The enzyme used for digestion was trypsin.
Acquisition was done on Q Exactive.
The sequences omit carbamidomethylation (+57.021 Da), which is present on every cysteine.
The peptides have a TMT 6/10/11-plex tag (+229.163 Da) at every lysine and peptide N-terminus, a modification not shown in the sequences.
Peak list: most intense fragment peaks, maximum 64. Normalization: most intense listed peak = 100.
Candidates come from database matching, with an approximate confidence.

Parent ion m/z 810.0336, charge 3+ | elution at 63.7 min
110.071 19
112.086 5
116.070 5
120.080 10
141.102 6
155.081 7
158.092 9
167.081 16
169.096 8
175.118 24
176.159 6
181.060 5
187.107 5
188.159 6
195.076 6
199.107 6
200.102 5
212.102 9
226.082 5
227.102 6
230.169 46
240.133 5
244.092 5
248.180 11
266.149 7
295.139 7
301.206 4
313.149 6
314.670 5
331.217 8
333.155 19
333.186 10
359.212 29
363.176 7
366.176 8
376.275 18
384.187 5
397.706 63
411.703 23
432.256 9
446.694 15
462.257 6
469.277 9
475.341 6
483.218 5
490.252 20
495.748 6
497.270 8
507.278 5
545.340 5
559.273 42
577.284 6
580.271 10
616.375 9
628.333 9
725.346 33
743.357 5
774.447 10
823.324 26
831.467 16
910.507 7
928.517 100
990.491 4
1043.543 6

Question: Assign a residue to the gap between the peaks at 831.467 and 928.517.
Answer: Subtraction gives 97.050, which matches the residue mass of proline (P) (97.053).

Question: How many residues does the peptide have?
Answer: It has 21 residues.

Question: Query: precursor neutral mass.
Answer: The calculation (m/z − 1.00728) × 3 returns 2427.079 Da.

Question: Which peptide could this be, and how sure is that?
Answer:
1) EMS(+79.97)PS(+79.97)PPAAQDPGGTALVSAR, 99%

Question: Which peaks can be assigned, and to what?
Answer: [(112.09, "imm R-NH3"), (141.10, "int(PA-CO)"), (155.08, "int(PG)"), (158.09, "y1-NH3"), (169.10, "int(PA)"), (175.12, "y1"), (187.11, "int(VS)"), (200.10, "int(AQ)"), (212.10, "int(PGG)"), (230.17, "intact tag"), (240.13, "int(PAA)"), (244.09, "int(QD)"), (266.15, "int(PPA)"), (313.15, "int(PGGT)"), (331.22, "a1"), (333.19, "y3"), (359.21, "b1"), (384.19, "int(PGGTA)"), (432.26, "y4"), (462.26, "a2"), (483.22, "int(PAAQD)"), (490.25, "b2"), (497.27, "int(PGGTAL)"), (545.34, "y5"), (559.27, "b3-H3PO4"), (580.27, "int(PPAAQD)"), (616.38, "y6"), (774.45, "y8"), (823.32, "b5-H3PO4"), (831.47, "y9"), (910.51, "y10-H2O"), (928.52, "y10"), (1043.54, "y11")]

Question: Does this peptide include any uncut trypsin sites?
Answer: None were missed.

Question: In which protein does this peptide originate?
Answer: Centrosomal protein of 170 kDa protein B (CEP170B, Q9Y4F5), residues 984 to 1004.

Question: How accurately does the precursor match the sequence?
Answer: The error is +1.8 ppm relative to the theoretical m/z of 810.0321.